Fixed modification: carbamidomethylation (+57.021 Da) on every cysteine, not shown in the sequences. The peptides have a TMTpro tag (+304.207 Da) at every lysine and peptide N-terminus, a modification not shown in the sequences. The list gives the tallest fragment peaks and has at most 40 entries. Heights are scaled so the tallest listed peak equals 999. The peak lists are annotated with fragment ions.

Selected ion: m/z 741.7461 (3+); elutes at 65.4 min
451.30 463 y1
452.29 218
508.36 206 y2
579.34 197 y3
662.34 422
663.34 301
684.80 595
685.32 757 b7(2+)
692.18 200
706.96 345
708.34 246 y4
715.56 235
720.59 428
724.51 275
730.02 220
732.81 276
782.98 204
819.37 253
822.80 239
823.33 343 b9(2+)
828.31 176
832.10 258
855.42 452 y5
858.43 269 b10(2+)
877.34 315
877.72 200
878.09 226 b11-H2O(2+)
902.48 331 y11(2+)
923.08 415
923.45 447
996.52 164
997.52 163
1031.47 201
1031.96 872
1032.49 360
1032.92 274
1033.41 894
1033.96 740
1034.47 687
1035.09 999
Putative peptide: DKWSGADFEAGK, confident, 99%
Mods: only the fixed ones
Calculated monoisotopic mass: 2222.2153 Da
Mass error: +0.5 ppm
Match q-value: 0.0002
From protein: Cell envelope-associated transcriptional attenuator LytR-CpsA-Psr (KY5_3213, A0A291Q945)

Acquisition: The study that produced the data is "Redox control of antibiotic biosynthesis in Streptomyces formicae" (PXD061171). Species sampled: Streptomyces formicae. Sample details: material: whole-cell biomass; medium: SFM agar; time: 5 days growth. The proteins were cleaved with trypsin. Mass spectrometer: Orbitrap Eclipse. Fragmentation method: CID. Fragments were measured at unit resolution, so match them within 0.5 m/z.